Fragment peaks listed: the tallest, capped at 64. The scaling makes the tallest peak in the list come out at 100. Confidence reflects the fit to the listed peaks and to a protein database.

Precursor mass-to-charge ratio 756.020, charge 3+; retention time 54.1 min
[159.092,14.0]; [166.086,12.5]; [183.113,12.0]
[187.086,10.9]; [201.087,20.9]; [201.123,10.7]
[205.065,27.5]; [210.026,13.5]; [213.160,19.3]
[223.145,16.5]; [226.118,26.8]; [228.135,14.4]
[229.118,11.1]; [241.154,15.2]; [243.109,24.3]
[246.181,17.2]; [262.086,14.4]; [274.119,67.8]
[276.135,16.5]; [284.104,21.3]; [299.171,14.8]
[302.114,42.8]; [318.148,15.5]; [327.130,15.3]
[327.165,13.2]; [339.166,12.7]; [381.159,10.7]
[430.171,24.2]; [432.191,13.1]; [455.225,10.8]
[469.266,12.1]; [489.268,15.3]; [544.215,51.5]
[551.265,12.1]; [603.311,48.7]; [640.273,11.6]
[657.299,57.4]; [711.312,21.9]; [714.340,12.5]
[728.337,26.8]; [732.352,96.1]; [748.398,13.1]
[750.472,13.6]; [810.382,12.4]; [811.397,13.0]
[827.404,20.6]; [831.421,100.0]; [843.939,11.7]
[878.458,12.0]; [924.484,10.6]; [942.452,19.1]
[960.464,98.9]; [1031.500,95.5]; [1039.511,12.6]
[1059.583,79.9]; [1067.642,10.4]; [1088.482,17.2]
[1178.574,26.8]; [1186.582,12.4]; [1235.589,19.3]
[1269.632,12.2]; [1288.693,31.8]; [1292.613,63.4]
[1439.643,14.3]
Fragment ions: 831.421 (y(7)), 960.464 (y(8)), 732.352 (y(6)), 1031.500 (y(9)), 274.119 (a(2)), 1292.613 (y(12)), 657.299 (b(5)), 544.215 (b(4)), 603.311 (y(5)), 302.114 (b(2)), 205.065 (int. M[Oxidation]G), 728.337 (b(6)), 1178.574 (y(10)), 243.109 (int. QN), 430.171 (b(3)), 711.312 (b(6)-17), 284.104 (b(2)-18), 201.087 (int. AE), 827.404 (b(7)), 1235.589 (y(11)), 942.452 (y(8)-18), 1088.482 (b(10)), 246.181 (y(2)), 276.135 (int. GFA), 318.148 (int. AVM[Oxidation]), 489.268 (y(4)), 299.171 (int. NIA), 228.135 (int. NI), 262.086 (int. M[Oxidation]GG), 1439.643 (y(13)), 159.092 (imm W), 714.340 (y(6)-18), 810.382 (b(7)-17), 640.273 (b(5)-17), 229.118 (int. EV), 201.123 (int. EV-28)
Interpretation: DWQNIAVM[Oxidation]GGFAEVENNEVK (very high, 99%)
Calculated monoisotopic mass: 2265.0372 Da | Explained intensity: 72% | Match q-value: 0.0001 | Protein match: ATP synthase epsilon chain (atpC, P26533) | Location: 56-75 | Species: Synechocystis sp.

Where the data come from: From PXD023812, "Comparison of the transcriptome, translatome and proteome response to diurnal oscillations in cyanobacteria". Species of origin: Synechocystis sp. PCC 6803 substr. GT-I. The protease here was trypsin. Precursors were fragmented using HCD; instrument: Q Exactive HF.